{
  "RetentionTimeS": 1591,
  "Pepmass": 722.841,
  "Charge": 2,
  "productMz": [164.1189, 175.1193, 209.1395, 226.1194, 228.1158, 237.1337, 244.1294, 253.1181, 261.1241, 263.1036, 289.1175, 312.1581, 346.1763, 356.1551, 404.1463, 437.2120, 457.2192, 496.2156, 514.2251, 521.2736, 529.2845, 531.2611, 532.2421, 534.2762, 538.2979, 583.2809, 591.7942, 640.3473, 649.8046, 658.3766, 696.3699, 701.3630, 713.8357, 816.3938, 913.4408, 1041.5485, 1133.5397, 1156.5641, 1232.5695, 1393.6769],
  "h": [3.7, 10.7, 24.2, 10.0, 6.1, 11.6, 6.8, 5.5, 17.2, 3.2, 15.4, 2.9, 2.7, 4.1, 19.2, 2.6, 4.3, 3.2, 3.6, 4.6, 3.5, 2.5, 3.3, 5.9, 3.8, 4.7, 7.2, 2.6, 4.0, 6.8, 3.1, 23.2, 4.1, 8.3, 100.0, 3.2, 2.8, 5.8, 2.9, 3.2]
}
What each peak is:
175.1193 → y1+ +R
538.2979 → y4+ +SYL
701.3630 → y5+ +Y
816.3938 → y6+ +D
913.4408 → y7+ +P
457.2192 → y7++
1041.5485 → y8+ +K
521.2736 → y8++
1156.5641 → y9+ +D
289.1175 → b2+ +[Delta:H(2)C(2)]-FD
404.1463 → b3+ +D
532.2421 → b4+ +K
514.2251 → b4-H2O+
261.1241 → a2+
713.8357 → prec-H2O++
244.1294 → internal DK
Putative peptide: [Delta:H(2)C(2)]-FDDKPDYSYLR [fairly high]
Modified residues: an acetaldehyde adduct on the N-terminus; Calculated mass: 1443.6670 Da; Intensity explained: 64%; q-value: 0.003; Measured neutral mass: 1443.667 Da; Stretches of unproven order: F1-D2, S8-L10

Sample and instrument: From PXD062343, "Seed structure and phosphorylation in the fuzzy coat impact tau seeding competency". Species of origin: Homo sapiens. The sample: treatment: GSK3 beta + SAPK4 (MAPK13) + CK1 delta kinases. The enzyme used for digestion was trypsin. Spectra from Orbitrap Exploris 480, fragmentation method HCD.